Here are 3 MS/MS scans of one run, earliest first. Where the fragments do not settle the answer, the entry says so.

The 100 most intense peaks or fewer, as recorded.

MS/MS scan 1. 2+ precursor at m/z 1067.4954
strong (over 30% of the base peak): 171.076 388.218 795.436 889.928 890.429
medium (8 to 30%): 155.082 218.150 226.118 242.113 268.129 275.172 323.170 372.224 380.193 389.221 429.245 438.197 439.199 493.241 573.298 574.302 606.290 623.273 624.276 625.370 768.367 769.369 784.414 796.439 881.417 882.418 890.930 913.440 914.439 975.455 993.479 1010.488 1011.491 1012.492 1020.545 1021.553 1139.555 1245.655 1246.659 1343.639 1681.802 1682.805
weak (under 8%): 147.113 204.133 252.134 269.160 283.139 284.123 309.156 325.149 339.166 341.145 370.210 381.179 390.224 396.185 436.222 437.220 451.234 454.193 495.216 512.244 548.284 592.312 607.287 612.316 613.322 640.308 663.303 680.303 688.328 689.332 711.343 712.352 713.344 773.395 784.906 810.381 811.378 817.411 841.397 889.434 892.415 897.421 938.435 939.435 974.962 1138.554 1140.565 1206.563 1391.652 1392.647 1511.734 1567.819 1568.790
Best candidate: GEPGPP[Oxidation]GP[Oxidation]AGFAGPPGADGQP[Oxidation]GAK [tentative, 45%] / GEPGP[Oxidation]P[Oxidation]GPAGFAGPPGADGQP[Oxidation]GAK [speculative, 25%]
Ions assigned (best match):
m/z 147.11: y1
m/z 218.15: y2
m/z 275.17: y3
m/z 388.22: y4
m/z 573.30: y6
m/z 688.33: y7
m/z 913.44: y10
m/z 1010.49: y11
m/z 1138.55: y13
m/z 897.42: y20++
m/z 284.12: b3
m/z 341.15: b4
m/z 438.20: b5
m/z 370.21: y4-H2O
m/z 663.30: y15-NH3++
m/z 226.12: int(AGP)
m/z 242.11: int(GP[Oxidation]A)
m/z 252.13: int(PGP)
m/z 268.13: int(GPP[Oxidation])
m/z 309.16: int(GPPG)
m/z 323.17: int(AGPP)
m/z 325.15: int(GPP[Oxidation]G)
m/z 381.18: int(EPGP)
m/z 495.22: int(PPGADG)
m/z 389.22: y4 isotope
m/z 390.22: y4 2nd isotope
m/z 439.20: b5 isotope
m/z 574.30: y6 isotope
m/z 689.33: y7 isotope
m/z 914.44: y10 isotope
m/z 1011.49: y11 isotope
m/z 1012.49: y11 2nd isotope

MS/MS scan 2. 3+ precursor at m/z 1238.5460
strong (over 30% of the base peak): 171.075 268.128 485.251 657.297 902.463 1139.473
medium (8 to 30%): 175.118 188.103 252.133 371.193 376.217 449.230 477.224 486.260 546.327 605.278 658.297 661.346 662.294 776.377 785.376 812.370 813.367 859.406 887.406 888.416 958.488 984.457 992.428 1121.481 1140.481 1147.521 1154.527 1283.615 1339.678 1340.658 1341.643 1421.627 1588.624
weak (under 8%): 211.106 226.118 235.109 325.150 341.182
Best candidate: GPQGHQGPAGPP[Oxidation]GPP[Oxidation]GPP[Oxidation]GPPGVSGGGYDFGYDGDFYR [speculative, 15%] / GPQGHQGPAGPP[Oxidation]GPP[Oxidation]GPPGPP[Oxidation]GVSGGGYDFGYDGDFYR [speculative, 15%]
Ions assigned (best match):
m/z 175.12: y1
m/z 485.25: y3
m/z 657.30: y5
m/z 1139.47: y9
m/z 1588.62: y14
m/z 477.22: b5
m/z 605.28: b6
m/z 662.29: b7
m/z 887.41: b10
m/z 984.46: b11
m/z 1154.53: b13
m/z 812.37: b9-H2O
m/z 171.08: int(P[Oxidation]G)
m/z 211.11: int(PP[Oxidation])
m/z 226.12: int(PQ)
m/z 252.13: int(GPP)
m/z 268.13: int(GPP[Oxidation])
m/z 325.15: int(GPP[Oxidation]G)
m/z 341.18: int(PGVS)
m/z 658.30: y5 isotope
m/z 813.37: b9-H2O isotope
m/z 888.42: b10 isotope
m/z 1140.48: y9 isotope

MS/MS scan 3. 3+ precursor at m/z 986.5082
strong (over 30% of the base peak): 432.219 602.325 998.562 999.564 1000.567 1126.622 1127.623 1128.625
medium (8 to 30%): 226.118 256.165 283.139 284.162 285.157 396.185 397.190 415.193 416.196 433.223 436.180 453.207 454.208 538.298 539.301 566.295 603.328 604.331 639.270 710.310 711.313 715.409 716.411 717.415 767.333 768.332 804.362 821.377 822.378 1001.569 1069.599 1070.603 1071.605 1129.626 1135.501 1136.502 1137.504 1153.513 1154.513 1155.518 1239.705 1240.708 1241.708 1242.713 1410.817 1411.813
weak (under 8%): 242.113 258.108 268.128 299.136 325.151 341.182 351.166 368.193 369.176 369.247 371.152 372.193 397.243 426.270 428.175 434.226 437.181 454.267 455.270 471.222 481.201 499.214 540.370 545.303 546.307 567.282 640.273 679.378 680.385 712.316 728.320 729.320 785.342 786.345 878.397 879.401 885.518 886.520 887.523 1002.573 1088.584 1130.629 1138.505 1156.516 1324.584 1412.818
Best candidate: GPSGEAGTAGPP[Oxidation]GTP[Oxidation]GPQGLLGAP[Oxidation]GILGLP[Oxidation]GSR [speculative, 35%]
Ions assigned:
m/z 432.22: y4
m/z 545.30: y5
m/z 602.33: y6
m/z 715.41: y7
m/z 885.52: y9
m/z 998.56: y10
m/z 1069.60: y11
m/z 1126.62: y12
m/z 1239.71: y13
m/z 242.11: b3
m/z 299.14: b4
m/z 428.18: b5
m/z 499.21: b6
m/z 728.32: b9
m/z 785.34: b10
m/z 1153.51: b14
m/z 415.19: y4-NH3
m/z 481.20: b6-H2O
m/z 639.27: b8-H2O
m/z 710.31: b9-H2O
m/z 767.33: b10-H2O
m/z 1135.50: b14-H2O
m/z 471.22: a6
m/z 226.12: int(AGP)
m/z 258.11: int(GEA)
m/z 268.13: int(GPP[Oxidation])
m/z 283.14: int(GPQ)
m/z 284.16: int(P[Oxidation]GI)
m/z 325.15: int(GPP[Oxidation]G)
m/z 341.18: int(GLP[Oxidation]G)
m/z 369.18: int(PP[Oxidation]GT)
m/z 396.19: int(P[Oxidation]GPQ)
m/z 397.24: int(P[Oxidation]GIL)
m/z 453.21: int(P[Oxidation]GPQG)
m/z 454.27: int(P[Oxidation]GILG)
m/z 566.30: int(P[Oxidation]GPQGL)
m/z 397.19: int(P[Oxidation]GPQ) isotope
m/z 416.20: y4-NH3 isotope
m/z 433.22: y4 isotope
m/z 434.23: y4 2nd isotope
m/z 454.21: int(P[Oxidation]GPQG) isotope
m/z 546.31: y5 isotope
m/z 603.33: y6 isotope
m/z 604.33: y6 2nd isotope
m/z 711.31: b9-H2O isotope
m/z 712.32: b9-H2O 2nd isotope
m/z 729.32: b9 isotope
m/z 768.33: b10-H2O isotope
m/z 786.35: b10 isotope

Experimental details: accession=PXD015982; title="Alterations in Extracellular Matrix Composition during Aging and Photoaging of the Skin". Sampled organism(s): Homo sapiens. Sample conditions: material: skin, inner arm (sun-protected); extract: insoluble ECM fraction (CNBr digest). Digestion protease: trypsin. Instrument used: LTQ Orbitrap Velos.